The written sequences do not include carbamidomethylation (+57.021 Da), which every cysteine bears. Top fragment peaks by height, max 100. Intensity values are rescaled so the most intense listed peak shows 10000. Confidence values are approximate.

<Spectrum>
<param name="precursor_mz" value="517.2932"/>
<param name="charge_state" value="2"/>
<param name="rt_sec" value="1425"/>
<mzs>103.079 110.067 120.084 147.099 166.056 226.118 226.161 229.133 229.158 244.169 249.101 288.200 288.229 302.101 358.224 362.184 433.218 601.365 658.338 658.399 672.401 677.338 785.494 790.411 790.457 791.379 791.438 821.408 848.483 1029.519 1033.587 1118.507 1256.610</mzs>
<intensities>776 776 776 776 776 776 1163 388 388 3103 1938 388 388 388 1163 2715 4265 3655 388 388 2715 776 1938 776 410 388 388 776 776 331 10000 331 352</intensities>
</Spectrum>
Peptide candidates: {"[Gln->pyro-Glu]-QHLAPFLPK": 0.98}
PTMs: cyclisation to pyroglutamate on the N-terminus | Chemical formula: C51H76N12O11 | Error: -3.7 ppm | Intensity explained: 72% | Observed mass: 1032.572 Da | Order not shown by the fragments: Q1-H2, P5-F6, P8-K9
Peak assignments:
- 244.169: y2
- 601.365: y5
- 672.401: y6
- 785.494: y7
- 249.101: b2
- 362.184: b3
- 433.218: b4
- 677.338: b6
- 790.411: b7
- 1033.587: p
- 120.084: imm(F)

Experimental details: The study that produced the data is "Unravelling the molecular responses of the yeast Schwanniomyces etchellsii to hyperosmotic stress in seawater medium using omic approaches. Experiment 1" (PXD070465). Recorded for this sample: organism: Schwanniomyces etchellsii; strain: CECT 11406; material: yeast cells. Digestion was done with trypsin. For these measurements the instrument was TripleTOF 6600+.